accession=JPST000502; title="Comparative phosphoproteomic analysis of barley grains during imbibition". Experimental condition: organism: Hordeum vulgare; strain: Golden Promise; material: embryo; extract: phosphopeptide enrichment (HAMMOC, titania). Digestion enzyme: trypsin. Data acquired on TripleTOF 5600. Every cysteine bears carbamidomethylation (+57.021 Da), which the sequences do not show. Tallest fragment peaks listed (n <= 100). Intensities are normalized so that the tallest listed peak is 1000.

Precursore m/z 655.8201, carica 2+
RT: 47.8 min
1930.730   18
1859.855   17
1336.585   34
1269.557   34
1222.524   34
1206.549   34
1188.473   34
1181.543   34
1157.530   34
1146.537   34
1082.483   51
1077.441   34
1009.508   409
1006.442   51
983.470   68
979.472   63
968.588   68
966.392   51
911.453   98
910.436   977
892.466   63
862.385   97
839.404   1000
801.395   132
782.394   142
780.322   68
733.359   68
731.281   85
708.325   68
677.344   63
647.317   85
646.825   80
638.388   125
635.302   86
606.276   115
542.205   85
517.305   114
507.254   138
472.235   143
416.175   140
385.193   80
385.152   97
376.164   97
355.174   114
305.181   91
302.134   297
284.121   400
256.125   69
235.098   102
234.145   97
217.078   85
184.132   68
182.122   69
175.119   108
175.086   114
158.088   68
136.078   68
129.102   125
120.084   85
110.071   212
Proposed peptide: DSVVAGFQW[Oxidation]ASK [highly likely, 90%]
Modifications: oxidation on W9
Theoretical neutral mass: 1309.6303 Da
Mass error: -3.5 ppm
Intensity explained: 55%
Backbone bonds with an ion: 8 of 11
Order not fixed by the main ion series: D1-V3, S11-K12
Peak identities: 234.145: y2, 305.181: y3, 507.254: y4, 635.302: y5, 782.394: y6, 839.404: y7, 910.436: y8, 1009.508: y9, 302.134: b3, 472.235: b5, 129.102: y1-H2O, 284.121: b3-H2O, 1146.537: b11-H2O, 646.825: p-H2O^2, 647.317: p-NH3^2